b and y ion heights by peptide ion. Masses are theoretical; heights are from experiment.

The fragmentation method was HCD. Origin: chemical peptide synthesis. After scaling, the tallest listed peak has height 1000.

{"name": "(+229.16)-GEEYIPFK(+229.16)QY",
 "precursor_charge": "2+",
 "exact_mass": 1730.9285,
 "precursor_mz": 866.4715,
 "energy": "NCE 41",
 "msms": [[287.1917,90,"b1"],[416.2343,220,"b2"],[545.2769,890,"b3"],[667.3976,150,"y3"],[708.3402,1000,"b4"],[711.9053,50,"b8 2+"],[775.9346,30,"b9 2+"],[814.4661,70,"y4"],[821.4243,420,"b5"],[911.5188,630,"y5"],[918.4770,30,"b6"],[1024.6029,50,"y6"],[1065.5454,30,"b7"],[1187.6663,10,"y7"]]}

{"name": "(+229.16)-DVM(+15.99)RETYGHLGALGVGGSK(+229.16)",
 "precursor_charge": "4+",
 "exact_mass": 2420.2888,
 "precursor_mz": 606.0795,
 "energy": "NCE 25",
 "msms": [[338.7132,60,"y5 2+"],[345.1971,10,"b1"],[367.2239,30,"y6 2+"],[376.2757,100,"y1"],[423.7660,30,"y7 2+"],[445.5502,40,"b9 3+"],[463.3078,90,"y2"],[483.2449,30,"b10 3+"],[502.2520,170,"b11 3+"],[520.3292,300,"y3"],[525.9311,470,"b12 3+"],[544.3373,20,"y10 2+"],[563.6258,300,"b13 3+"],[577.3507,1000,"y4"],[582.6329,870,"b14 3+"],[599.2922,20,"b8 2+"],[615.6557,560,"b15 3+"],[634.6629,300,"b16 3+"],[653.6700,90,"b17 3+"],[667.8217,120,"b9 2+"],[676.4191,120,"y5"],[682.6807,30,"b18 3+"],[724.3637,40,"b10 2+"],[733.4406,350,"y6"],[752.8745,20,"b11 2+"],[788.3930,120,"b12 2+"],[844.9350,80,"b13 2+"],[873.4457,160,"b14 2+"],[922.9800,30,"b15 2+"],[974.5832,20,"y9"]]}

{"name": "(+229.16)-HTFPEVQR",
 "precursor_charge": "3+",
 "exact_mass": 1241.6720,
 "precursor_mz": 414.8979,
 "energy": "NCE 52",
 "msms": [[175.1190,640,"y1"],[184.1182,530,"b1 2+"],[234.6420,70,"b2 2+"],[303.1775,130,"y2"],[367.2291,1000,"b1"],[402.2459,230,"y3"],[468.2768,110,"b2"],[531.2885,160,"y4"],[628.3413,80,"y5"]]}

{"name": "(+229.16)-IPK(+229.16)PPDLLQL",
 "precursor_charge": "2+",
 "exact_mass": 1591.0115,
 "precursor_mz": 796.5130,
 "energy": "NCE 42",
 "msms": [[132.1019,30,"y1"],[260.1605,40,"y2"],[343.2543,850,"b1"],[373.2445,10,"y3"],[440.3070,30,"b2"],[553.8524,1000,"b6 2+"],[610.3943,160,"b7 2+"],[666.9364,50,"b8 2+"],[698.4083,20,"y6"],[730.9657,20,"b9 2+"],[795.4611,340,"y7"],[797.5649,70,"b3"],[1106.6974,30,"b6"],[1152.7190,20,"y8"],[1249.7717,50,"y9"]]}

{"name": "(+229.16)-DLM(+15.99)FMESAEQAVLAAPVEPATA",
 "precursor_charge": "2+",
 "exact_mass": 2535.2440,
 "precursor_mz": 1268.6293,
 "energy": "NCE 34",
 "msms": [[191.1026,200,"y2"],[262.1397,80,"y3"],[345.1971,150,"b1"],[359.1925,1000,"y4"],[458.2812,80,"b2"],[488.2351,110,"y5"],[684.3563,480,"y7"],[752.3850,140,"b4"],[755.3934,100,"y8"],[883.4255,160,"b5"],[1012.4681,210,"b6"],[1099.5001,160,"b7"],[1170.5372,150,"b8"],[1299.5798,180,"b9"],[1427.6384,160,"b10"],[1498.6755,210,"b11"],[1597.7439,140,"b12"],[1781.8651,80,"b14"]]}

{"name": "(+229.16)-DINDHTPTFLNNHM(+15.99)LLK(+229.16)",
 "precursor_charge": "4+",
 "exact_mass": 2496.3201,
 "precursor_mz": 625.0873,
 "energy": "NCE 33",
 "msms": [[345.1971,60,"b1"],[375.2433,20,"y4 2+"],[376.2757,360,"y1"],[412.7086,850,"b5 2+"],[443.7727,110,"y5 2+"],[458.2812,30,"b2"],[463.2325,1000,"b6 2+"],[489.3598,330,"y2"],[500.7942,30,"y6 2+"],[511.7589,20,"b7 2+"],[524.9638,90,"y11 3+"],[557.8157,40,"y7 2+"],[558.6464,20,"y12 3+"],[562.2827,40,"b8 2+"],[572.3242,60,"b3"],[583.6233,40,"b13 3+"],[602.4438,400,"y3"],[614.3577,70,"y8 2+"],[632.6351,60,"b14 3+"],[635.8169,30,"b9 2+"],[670.3298,40,"b15 3+"],[687.3511,630,"b4"],[687.8919,80,"y9 2+"],[692.3589,40,"b10 2+"],[738.4157,70,"y10 2+"],[749.3804,40,"b11 2+"],[786.9421,460,"y11 2+"],[806.4019,80,"b12 2+"],[824.4100,100,"b5"],[837.4659,40,"y12 2+"],[886.5381,20,"y5"],[925.4577,60,"b6"],[1000.5811,10,"y6"],[1114.6240,20,"y7"]]}

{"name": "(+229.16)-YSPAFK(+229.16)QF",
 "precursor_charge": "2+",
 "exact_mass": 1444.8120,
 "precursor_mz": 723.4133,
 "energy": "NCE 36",
 "msms": [[166.0863,20,"y1"],[294.1448,20,"y2"],[393.2336,970,"b1"],[480.2656,1000,"b2"],[483.7841,40,"y6 2+"],[527.3002,10,"y7 2+"],[576.8445,380,"b6 2+"],[640.8738,320,"b7 2+"],[648.3555,330,"b4"],[651.4027,450,"y3"],[795.4238,270,"b5"],[798.4711,300,"y4"],[869.5082,150,"y5"],[966.5610,780,"y6"],[1053.5930,520,"y7"]]}

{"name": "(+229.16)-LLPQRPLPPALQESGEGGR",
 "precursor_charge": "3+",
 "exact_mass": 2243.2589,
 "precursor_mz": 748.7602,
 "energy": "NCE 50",
 "msms": [[175.1190,300,"y1"],[232.1404,40,"y2"],[289.1619,300,"y3"],[343.2543,930,"b1"],[418.2045,20,"y4"],[419.2790,50,"b5 2+"],[456.3383,1000,"b2"],[467.8054,30,"b6 2+"],[475.2259,80,"y5"],[524.3475,110,"b7 2+"],[550.7702,20,"y11 2+"],[553.3911,20,"b3"],[562.2579,210,"y6"],[572.8738,50,"b8 2+"],[599.2966,30,"y12 2+"],[621.4002,50,"b9 2+"],[656.9188,80,"b10 2+"],[681.4497,90,"b4"],[691.3005,70,"y7"],[713.4608,20,"b11 2+"],[777.4901,30,"b12 2+"],[819.3591,60,"y8"],[837.5508,10,"b5"],[932.4432,70,"y9"],[1003.4803,70,"y10"],[1047.6876,10,"b7"],[1100.5331,130,"y11"],[1197.5858,170,"y12"],[1241.7931,20,"b9"],[1310.6699,10,"y13"],[1312.8302,20,"b10"],[1407.7227,80,"y14"]]}

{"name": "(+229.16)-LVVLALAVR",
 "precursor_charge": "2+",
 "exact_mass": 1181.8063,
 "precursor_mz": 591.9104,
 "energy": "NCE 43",
 "msms": [[175.1190,1000,"y1"],[274.1874,60,"y2"],[343.2543,690,"b1"],[345.2245,90,"y3"],[442.3227,450,"b2"],[458.3085,50,"y4"],[529.3456,140,"y5"],[541.3911,620,"b3"],[642.4297,200,"y6"],[654.4752,610,"b4"],[725.5123,730,"b5"],[741.4981,240,"y7"],[838.5963,220,"b6"],[840.5665,380,"y8"],[909.6335,140,"b7"]]}

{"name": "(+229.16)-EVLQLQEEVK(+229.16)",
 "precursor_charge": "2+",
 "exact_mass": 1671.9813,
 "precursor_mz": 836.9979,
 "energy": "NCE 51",
 "msms": [[359.2128,1000,"b1"],[376.2757,110,"y1"],[458.2812,450,"b2"],[475.3441,40,"y2"],[571.3653,190,"b3"],[604.3867,20,"y3"],[699.4238,110,"b4"],[812.5079,10,"b5"]]}

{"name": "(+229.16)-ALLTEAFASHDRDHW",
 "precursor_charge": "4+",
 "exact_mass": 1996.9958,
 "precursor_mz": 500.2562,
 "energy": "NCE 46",
 "msms": [[205.0972,40,"y1"],[301.2073,740,"b1"],[342.1561,70,"y2"],[414.2914,1000,"b2"],[433.1886,30,"y6 2+"],[457.1830,10,"y3"],[476.7047,40,"y7 2+"],[512.2232,30,"y8 2+"],[527.3754,330,"b3"],[585.7574,10,"y9 2+"],[613.2841,60,"y4"],[628.4232,70,"b4"],[728.3110,50,"y5"],[757.4657,40,"b5"],[865.3700,40,"y6"],[952.4020,50,"y7"],[1023.4391,30,"y8"]]}

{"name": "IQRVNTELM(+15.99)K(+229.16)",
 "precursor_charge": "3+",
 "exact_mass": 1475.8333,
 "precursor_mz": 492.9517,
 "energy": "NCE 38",
 "msms": [[242.1499,70,"b2"],[262.1592,80,"y2 2+"],[306.1848,70,"b5 2+"],[318.7012,90,"y3 2+"],[356.7086,60,"b6 2+"],[376.2757,1000,"y1"],[398.2510,140,"b3"],[421.2299,20,"b7 2+"],[497.3195,80,"b4"],[523.3112,640,"y2"],[611.3624,300,"b5"],[618.3526,70,"y8 2+"],[636.3952,290,"y3"],[682.3819,90,"y9 2+"],[712.4100,200,"b6"],[765.4378,30,"y4"],[841.4526,540,"b7"],[954.5367,60,"b8"]]}